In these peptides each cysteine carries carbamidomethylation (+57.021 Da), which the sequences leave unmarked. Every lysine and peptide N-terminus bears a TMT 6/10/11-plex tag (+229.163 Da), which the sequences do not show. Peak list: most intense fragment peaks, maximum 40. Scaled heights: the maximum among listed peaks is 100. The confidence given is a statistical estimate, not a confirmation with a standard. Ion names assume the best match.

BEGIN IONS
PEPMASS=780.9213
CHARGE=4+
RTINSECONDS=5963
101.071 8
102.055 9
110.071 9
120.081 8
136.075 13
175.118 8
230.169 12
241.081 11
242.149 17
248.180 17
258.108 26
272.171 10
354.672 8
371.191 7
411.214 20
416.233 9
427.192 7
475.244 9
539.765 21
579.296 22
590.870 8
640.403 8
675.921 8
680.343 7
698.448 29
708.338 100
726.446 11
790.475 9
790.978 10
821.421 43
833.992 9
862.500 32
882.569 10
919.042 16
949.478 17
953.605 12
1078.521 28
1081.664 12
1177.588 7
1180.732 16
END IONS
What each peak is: no ion series assigned
Top hit: unidentified
Observed mass: 3119.656 Da

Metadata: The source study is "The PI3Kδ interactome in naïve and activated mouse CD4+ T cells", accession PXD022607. Sample: Mus musculus. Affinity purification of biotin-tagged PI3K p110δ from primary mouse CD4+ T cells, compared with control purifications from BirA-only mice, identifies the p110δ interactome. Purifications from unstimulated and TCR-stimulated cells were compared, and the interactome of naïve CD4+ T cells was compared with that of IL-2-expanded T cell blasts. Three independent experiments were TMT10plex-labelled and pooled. Sample details: material: CD4+ T cell blasts; extract: streptavidin affinity purification; mixed: p110δ-AviTag vs control pull-down, unstimulated vs TCR-stimulated. Proteins were digested with trypsin. The fragmentation method was HCD, and the measurements were made on Q Exactive Plus.